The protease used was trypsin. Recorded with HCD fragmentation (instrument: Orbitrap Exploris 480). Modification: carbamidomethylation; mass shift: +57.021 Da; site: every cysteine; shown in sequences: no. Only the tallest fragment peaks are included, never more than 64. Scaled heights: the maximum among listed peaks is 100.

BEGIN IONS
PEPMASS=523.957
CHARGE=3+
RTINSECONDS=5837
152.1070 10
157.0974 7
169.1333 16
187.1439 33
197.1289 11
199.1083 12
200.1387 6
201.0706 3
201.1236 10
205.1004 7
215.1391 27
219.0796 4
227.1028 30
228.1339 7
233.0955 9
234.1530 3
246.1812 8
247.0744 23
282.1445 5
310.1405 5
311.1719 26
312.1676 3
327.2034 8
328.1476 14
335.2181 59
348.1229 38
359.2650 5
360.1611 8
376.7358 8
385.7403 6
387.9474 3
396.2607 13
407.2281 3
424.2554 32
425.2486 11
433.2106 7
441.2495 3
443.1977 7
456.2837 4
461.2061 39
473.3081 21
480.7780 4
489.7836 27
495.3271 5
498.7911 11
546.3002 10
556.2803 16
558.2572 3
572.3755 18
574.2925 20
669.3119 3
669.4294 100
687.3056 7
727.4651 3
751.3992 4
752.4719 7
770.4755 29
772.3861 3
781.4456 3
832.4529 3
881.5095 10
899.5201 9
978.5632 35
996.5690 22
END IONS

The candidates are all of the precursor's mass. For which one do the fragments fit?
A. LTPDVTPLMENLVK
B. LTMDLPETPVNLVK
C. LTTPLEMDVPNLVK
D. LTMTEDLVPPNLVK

Best fit: B

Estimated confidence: secure, 99%
Peak labels: 187.1439 [a2], 197.1289 [b2-H2O], 199.1083 [int. TP], 200.1387 [int. NL-CO], 205.1004 [int. TM-CO], 215.1391 [b2], 219.0796 [int. MD-CO], 227.1028 [int. PE], 228.1339 [int. NL], 233.0955 [int. TM], 246.1812 [y2], 247.0744 [int. MD], 310.1405 [int. PET-H2O], 311.1719 [int. PVN], 327.2034 [int. VNL], 328.1476 [int. PET], 335.2181 [y6 2+], 348.1229 [int. TMD], 359.2650 [y3], 360.1611 [int. MDL], 376.7358 [y7-H2O 2+], 385.7403 [y7 2+], 424.2554 [int. PVNL], 433.2106 [a4], 443.1977 [b4-H2O], 456.2837 [y4-NH3], 461.2061 [b4], 473.3081 [y4], 489.7836 [y9-H2O 2+], 498.7911 [y9 2+], 556.2803 [b5-H2O], 572.3755 [y5], 574.2925 [b5], 669.4294 [y6], 752.4719 [y7-H2O], 770.4755 [y7], 881.5095 [y8-H2O], 899.5201 [y8], 978.5632 [y9-H2O], 996.5690 [y9]